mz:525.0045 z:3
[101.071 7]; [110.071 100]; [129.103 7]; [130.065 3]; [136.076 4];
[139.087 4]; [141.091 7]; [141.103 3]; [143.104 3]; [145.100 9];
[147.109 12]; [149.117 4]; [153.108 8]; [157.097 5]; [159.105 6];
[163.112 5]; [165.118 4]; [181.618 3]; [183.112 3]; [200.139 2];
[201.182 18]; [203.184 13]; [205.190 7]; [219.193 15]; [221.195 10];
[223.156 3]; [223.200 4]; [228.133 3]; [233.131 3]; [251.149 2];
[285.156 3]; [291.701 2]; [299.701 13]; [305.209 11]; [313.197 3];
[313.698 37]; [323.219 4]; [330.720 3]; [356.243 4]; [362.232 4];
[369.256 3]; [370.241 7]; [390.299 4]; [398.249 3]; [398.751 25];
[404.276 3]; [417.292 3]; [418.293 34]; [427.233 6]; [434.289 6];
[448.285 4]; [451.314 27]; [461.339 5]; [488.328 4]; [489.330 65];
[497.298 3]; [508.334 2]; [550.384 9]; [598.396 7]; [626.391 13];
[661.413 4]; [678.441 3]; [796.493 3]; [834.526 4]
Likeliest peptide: (+304.21)-LAHLGVQVK(+304.21) (prob. 99%)
Elemental formula: C58[13C]14H125N19[15N]2O17 | Monoisotopic mass: 1571.9973 Da | Precursor error: -3.6 ppm | Explained intensity: 67% | Bonds covered: 8 of 8 | Protein's organism: Capra hircus | Measured neutral mass: 1571.992 Da | Residues the ladder does not order: none
Peak labels: 451.314: y1 | 550.384: y2 | 678.441: y3 | 834.526: y5 | 362.232: y7³⁺ | 418.293: b1 | 489.330: b2 | 626.391: b3 | 313.698: b3²⁺ | 370.241: b4²⁺ | 796.493: b5 | 398.751: b5²⁺ | 448.285: b6²⁺ | 434.289: y1-NH3 | 661.413: y3-NH3 | 390.299: a1 | 461.339: a2 | 598.396: a3 | 129.103: internal GV-CO | 157.097: internal GV | 200.139: internal VQ-CO | 223.156: internal HL-CO | 228.133: internal VQ | 251.149: internal HL | 285.156: internal GVQ | 101.071: imm(Q) | 110.071: imm(H) | 305.209: whole tag

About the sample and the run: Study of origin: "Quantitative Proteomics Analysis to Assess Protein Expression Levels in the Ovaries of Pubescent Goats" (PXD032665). Sample source (organism): Capra hircus. Conditions of this sample: strain: Anhui white goat; material: ovary; itraq mix: prepubertal and pubertal ovaries. Protease used: trypsin. Which instrument? Q Exactive HF.